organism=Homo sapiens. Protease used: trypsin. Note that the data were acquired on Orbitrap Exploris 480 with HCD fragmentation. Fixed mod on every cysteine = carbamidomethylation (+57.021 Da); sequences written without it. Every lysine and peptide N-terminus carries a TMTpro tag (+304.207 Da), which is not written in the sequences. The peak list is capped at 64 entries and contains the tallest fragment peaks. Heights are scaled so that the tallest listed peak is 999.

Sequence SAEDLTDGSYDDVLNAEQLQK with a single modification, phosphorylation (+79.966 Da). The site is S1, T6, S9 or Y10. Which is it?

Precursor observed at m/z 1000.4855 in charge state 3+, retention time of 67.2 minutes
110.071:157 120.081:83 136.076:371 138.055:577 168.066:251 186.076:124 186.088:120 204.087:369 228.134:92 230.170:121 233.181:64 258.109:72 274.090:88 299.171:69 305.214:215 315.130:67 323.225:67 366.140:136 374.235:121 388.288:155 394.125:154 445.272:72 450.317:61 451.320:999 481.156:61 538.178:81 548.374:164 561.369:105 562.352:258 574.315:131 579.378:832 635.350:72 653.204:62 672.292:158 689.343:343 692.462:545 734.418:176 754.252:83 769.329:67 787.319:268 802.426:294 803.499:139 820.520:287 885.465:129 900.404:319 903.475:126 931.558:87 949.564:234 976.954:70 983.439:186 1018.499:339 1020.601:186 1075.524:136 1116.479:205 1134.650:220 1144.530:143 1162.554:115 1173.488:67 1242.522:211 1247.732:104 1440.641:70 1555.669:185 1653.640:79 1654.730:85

Ion evidence (b_3 at 672.292, b_4 at 787.319 and b_5 at 900.404) fits S1, not T6. Putting the modification on S1 matches b_4 at 787.319, b_5 at 900.404 and b_7 at 1116.479; putting it on S9 does not. The observation of b_4 at 787.319, b_5 at 900.404 and b_7 at 1116.479 is consistent with S1 and inconsistent with Y10. The modification is assigned to S1: S[Phospho]AEDLTDGSYDDVLNAEQLQK.

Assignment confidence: confident, 99%
Assigned peaks: immonium Y 136.076; internal-NA 186.088; internal-LN 228.134; internal-EQ 258.109; internal-LNA 299.171; cleaved tag 305.214; internal-NAE 315.130; internal-YDD 394.125; b_2-H3PO4 445.272; y_1 451.320; internal-SYDD 481.156; y_2-H2O 561.369; y_2-NH3 562.352; b_3-H3PO4 574.315; y_2 579.378; b_3 672.292; b_4-H3PO4 689.343; y_3 692.462; b_4 787.319; b_5-H3PO4 802.426; y_4-NH3 803.499; y_4 820.520; b_5 900.404; b_6-H3PO4 903.475; y_5-H2O 931.558; y_5 949.564; b_6-H2O 983.439; b_7-H3PO4 1018.499; y_6 1020.601; b_8-H3PO4 1075.524; b_7 1116.479; y_7 1134.650; b_9-H3PO4 1162.554; b_9-H2O 1242.522; y_8 1247.732; b_11-H3PO4 1440.641; b_12-H3PO4 1555.669; b_12 1653.640; b_13-H3PO4 1654.730